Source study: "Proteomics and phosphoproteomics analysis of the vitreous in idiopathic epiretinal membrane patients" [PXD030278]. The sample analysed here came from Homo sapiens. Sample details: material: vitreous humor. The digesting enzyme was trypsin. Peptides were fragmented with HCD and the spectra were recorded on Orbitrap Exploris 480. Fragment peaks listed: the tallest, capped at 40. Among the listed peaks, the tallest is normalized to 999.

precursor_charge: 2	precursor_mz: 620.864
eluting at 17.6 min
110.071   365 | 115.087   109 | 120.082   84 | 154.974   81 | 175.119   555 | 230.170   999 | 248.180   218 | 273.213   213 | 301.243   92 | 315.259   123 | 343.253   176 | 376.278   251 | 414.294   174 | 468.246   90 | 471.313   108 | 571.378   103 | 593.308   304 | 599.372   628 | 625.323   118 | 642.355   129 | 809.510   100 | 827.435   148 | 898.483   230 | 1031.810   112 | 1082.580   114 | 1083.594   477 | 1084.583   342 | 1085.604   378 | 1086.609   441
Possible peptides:
  [+229.1629]-LAGQPLQER 99%
Formula: C51[13C]4H94N15[15N]O16
Monoisotopic mass: 1239.7138 Da
Share of listed intensity explained: 51%
From protein: Apolipoprotein E (APOE, P02649)
Taxon: Homo sapiens
Specificity: one end was not made by the enzyme
Marked peaks: 230.170 (cleaved tag), 599.372 (b4), 175.119 (y1), 898.483 (y8), 343.253 (b1), 414.294 (b2), 827.435 (y7), 642.355 (y5), 315.259 (a1), 625.323 (y5-17), 471.313 (b3), 571.378 (a4), 809.510 (b6), 468.246 (internal PLQE)